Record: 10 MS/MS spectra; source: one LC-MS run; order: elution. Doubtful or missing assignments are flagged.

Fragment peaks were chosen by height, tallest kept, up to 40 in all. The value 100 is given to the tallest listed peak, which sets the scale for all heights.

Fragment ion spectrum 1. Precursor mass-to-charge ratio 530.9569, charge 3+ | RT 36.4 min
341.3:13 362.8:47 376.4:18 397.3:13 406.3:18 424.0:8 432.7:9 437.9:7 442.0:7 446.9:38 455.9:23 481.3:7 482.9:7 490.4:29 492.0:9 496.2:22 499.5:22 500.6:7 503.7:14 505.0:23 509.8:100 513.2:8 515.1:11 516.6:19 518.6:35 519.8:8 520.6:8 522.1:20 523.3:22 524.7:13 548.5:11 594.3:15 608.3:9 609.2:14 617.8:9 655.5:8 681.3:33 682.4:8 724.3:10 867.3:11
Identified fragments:
y1 +K(tmt)	376.4
y2 +M(ox)	523.3
y3 +A	594.3
y4 +S	681.3
y4++	341.3
y7++ +N(deam)SV	492.0
y8++ +I	548.5
b2 +(tmt)-EH	496.2
b3 +I	609.2
b4 +N(deam)	724.3
b4++	362.8
b5++ +S	406.3
b6++ +V	455.9
b7++ +S	499.5
y7-H2O++	482.9
b5-H2O++	397.3
b6-H2O++	446.9
b7-H2O++	490.4
y4 M+1	682.4
Plausible peptides:
#1 (tmt)-EHIN(deam)SVSAM(ox)K(tmt), 98%
Species: Homo sapiens

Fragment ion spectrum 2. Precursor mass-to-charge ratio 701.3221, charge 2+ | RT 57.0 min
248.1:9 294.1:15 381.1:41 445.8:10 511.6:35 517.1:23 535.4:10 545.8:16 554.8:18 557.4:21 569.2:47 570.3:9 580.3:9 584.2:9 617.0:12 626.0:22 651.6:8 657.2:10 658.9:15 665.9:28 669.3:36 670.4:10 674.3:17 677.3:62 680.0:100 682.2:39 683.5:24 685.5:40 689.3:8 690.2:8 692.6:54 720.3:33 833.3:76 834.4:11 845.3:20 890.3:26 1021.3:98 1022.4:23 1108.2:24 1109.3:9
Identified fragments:
y2 +C(cam)D	294.1
y3 +S	381.1
y5 +GM	569.2
y6 +L	682.2
y7 +Y	845.3
b3 +(tmt)-QAQ	557.4
b4 +Y	720.3
b5 +L	833.3
b6 +G	890.3
b7 +M	1021.3
parent-H2O++	692.6
y5 M+1	570.3
b5 M+1	834.4
b7 M+1	1022.4
Plausible peptides:
#1 (tmt)-QAQYLGMSC(cam)D, 99%
Species: Homo sapiens; Termini: one end was not made by the enzyme

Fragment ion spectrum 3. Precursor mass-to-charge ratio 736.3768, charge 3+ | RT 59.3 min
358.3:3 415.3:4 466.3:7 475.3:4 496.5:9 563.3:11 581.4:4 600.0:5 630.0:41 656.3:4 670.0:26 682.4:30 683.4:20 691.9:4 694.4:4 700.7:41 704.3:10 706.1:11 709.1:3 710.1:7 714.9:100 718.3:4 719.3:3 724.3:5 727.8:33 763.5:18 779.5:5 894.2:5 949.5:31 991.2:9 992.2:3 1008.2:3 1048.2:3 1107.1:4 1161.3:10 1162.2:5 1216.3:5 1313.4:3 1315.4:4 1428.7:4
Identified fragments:
y5	563.3
y6 +F	710.1
y8 +PS	894.2
y9 +P	991.2
y9++	496.5
y10 +G	1048.2
y11 +P(ox)	1161.3
y11++	581.4
y12++ +P	630.0
y13 +G	1315.4
y14 +P(ox)	1428.7
y14++	714.9
y15++ +P	763.5
b1 +(tmt)-Q	358.3
b2 +G	415.3
b5 +PP(ox)G	682.4
b8 +PP(ox)G	949.5
b11 +PP(ox)G	1216.3
b12 +P	1313.4
b13++ or y14-H2O++	706.1
y9 M+1	992.2
y11 M+1	1162.2
Plausible peptides:
#1 (tmt)-QGPP(ox)GPP(ox)GPP(ox)GPPSFPGPHR, 70%

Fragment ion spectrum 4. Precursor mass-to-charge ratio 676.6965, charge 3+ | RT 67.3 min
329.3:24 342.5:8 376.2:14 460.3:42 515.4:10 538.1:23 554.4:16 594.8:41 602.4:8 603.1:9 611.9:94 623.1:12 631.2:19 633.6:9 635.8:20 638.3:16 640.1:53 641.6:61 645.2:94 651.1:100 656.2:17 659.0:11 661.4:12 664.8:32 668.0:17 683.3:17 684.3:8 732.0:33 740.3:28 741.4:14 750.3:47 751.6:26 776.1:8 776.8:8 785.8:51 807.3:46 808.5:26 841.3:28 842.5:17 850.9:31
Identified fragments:
y7	683.3
y8 +G	740.3
y9 +T	841.3
y14++	640.1
b6	750.3
b7 +G	807.3
b11++	594.8
b12++ +T	645.2
b16++	785.8
b17++ +E	850.9
y13-H2O++	602.4
b12-H2O++	635.8
b16-H2O++	776.8
y7 M+1	684.3
y8 M+1	741.4
y9 M+1	842.5
Plausible peptides:
#1 (tmt)-GPP(ox)GPVGPP(ox)GLTGPAGEPGR, 30%

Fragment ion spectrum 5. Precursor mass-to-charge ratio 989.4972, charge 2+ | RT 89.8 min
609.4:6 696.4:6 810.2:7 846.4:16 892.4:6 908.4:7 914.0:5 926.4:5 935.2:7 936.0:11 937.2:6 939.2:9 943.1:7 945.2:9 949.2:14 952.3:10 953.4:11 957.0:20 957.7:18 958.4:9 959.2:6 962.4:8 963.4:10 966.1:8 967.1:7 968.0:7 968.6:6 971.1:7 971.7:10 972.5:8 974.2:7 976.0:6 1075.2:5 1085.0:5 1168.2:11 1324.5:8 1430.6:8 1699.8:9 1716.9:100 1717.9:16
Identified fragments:
y7	810.2
y8 +E	939.2
y15++	846.4
b7	892.4
b11	1324.5
b14 +YNN(deam)	1716.9
b14 M+1	1717.9
Plausible peptides:
#1 (tmt)-GPPQSPVFEGVYNN(deam)SR, 95%
#2 (tmt)-GPPQSPVFEGVYN(deam)NSR, 5%
Species: Homo sapiens

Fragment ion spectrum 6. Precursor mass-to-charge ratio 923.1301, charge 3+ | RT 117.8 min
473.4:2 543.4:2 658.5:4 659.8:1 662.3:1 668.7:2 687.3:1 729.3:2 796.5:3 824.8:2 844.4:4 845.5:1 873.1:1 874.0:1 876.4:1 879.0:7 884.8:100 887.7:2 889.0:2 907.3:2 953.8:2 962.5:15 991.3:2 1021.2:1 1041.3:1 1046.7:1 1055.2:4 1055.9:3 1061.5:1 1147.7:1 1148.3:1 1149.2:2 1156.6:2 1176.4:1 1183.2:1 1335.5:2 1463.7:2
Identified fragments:
y2 +K(tmt)P	473.4
y4 +GQ	658.5
y5 +W	844.4
y6 +F	991.3
b8	1149.2
b9++ +W	668.7
b11++ +QQ	796.5
b13++ +GQ	889.0
b14++ +F	962.5
b15++ +W	1055.2
b18+++ +GQK(tmt)	884.8
y5 M+1	845.5
Plausible peptides:
#1 (tmt)-NQSQGYNQWQQGQFWGQK(tmt)P, 90%
Species: Homo sapiens; Termini: one end was not made by the enzyme

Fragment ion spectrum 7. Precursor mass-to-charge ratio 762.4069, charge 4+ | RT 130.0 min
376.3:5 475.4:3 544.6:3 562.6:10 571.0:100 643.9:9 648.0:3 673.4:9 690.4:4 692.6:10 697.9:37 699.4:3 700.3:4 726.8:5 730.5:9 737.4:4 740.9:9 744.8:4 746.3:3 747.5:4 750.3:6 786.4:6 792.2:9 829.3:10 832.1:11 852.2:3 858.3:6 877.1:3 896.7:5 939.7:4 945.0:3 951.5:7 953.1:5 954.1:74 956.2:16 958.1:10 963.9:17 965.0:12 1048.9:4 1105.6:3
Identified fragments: no ion series assigned
Plausible peptides: unknown

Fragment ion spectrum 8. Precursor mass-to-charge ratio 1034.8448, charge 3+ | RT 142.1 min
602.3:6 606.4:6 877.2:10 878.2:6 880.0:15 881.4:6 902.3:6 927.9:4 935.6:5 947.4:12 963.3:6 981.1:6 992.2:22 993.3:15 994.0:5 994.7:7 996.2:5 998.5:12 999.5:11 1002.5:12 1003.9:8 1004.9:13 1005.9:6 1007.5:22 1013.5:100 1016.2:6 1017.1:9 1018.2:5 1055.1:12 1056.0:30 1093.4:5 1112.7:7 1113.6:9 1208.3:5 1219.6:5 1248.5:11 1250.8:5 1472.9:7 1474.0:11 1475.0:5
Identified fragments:
y3 +ETK(tmt)	606.4
y5 +C(cam)D	881.4
y7 +VI	1093.4
y14++	1056.0
y15++ +N(deam)	1113.6
y17++ +C(cam)D	1250.8
b3 +(tmt)-IC(cam)V	602.3
b5 +C(cam)D	877.2
b6 +N(deam)	992.2
b12++	947.4
b13++ +D	1004.9
b17++	1248.5
b5 M+1	878.2
b6 M+1	993.3
Plausible peptides:
#1 (tmt)-IC(cam)VC(cam)DN(deam)GK(tmt)VLC(cam)DDVIC(cam)DETK(tmt) with an M+1 precursor, 65%

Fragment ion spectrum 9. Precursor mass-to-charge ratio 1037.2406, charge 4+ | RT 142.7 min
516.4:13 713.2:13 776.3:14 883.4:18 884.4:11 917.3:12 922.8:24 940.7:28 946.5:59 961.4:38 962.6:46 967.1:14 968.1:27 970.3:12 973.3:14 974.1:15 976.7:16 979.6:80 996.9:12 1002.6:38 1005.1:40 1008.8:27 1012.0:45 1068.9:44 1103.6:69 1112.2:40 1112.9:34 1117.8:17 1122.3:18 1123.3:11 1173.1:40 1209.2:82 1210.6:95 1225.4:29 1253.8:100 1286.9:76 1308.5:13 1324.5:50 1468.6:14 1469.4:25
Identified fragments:
y6	776.3
y9 +C(cam)SV	1122.3
y10 +S	1209.2
y11 +V	1308.5
y18++	961.4
y19++ +S	1005.1
b14++	883.4
b16++ +SV	976.7
b17++ +A	1012.0
b18++ +N	1068.9
b19++ +S	1112.2
b22++ +PGA	1225.4
b25+++ +SDD	922.8
b26+++ +A	946.5
b27++ +V	1468.6
b27+++	979.6
b33+++	1210.6
b34+++ +E	1253.8
y9 M+1	1123.3
Plausible peptides:
#1 (tmt)-DGAQHAVLANC(cam)HFDSVANSPGASDDAVSC(cam)SVM(ox)LEVLR with an M+1 precursor, 98%
Species: Homo sapiens

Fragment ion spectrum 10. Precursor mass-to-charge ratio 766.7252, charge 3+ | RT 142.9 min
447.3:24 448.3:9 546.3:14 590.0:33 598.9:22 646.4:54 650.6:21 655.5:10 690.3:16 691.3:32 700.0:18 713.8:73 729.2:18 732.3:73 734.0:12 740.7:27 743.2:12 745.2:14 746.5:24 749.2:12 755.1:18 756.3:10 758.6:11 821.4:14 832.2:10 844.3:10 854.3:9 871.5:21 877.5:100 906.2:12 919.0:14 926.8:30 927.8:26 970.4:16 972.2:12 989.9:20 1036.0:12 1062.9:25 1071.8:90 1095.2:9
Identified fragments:
y4	447.3
y5 +V	546.3
b11++	690.3
b12++ +S	734.0
b16++	926.8
b19++ +SNA	1062.9
y4 M+1	448.3
Plausible peptides:
#1 (tmt)-LGN(deam)DFM(ox)GITLASSQAVSNAR, 70%

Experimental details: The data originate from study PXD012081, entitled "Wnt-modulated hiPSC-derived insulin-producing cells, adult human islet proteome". Sample source (organism): Homo sapiens. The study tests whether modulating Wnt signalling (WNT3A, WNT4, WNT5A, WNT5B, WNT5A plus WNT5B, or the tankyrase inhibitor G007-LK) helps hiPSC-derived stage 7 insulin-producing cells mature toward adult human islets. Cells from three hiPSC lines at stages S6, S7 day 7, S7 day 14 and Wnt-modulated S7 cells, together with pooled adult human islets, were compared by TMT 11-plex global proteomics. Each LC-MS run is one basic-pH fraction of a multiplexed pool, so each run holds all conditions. The sample: run type: fraction series; material: hiPSC-derived pancreatic endocrine cells and adult pancreatic islets (mixed in TMT pool); extract: basic pH reversed-phase peptide fraction. Cleavage enzyme: trypsin. Note that the data were acquired on Orbitrap Fusion with CID fragmentation. The fragment scans are low resolution (about ±0.5 m/z).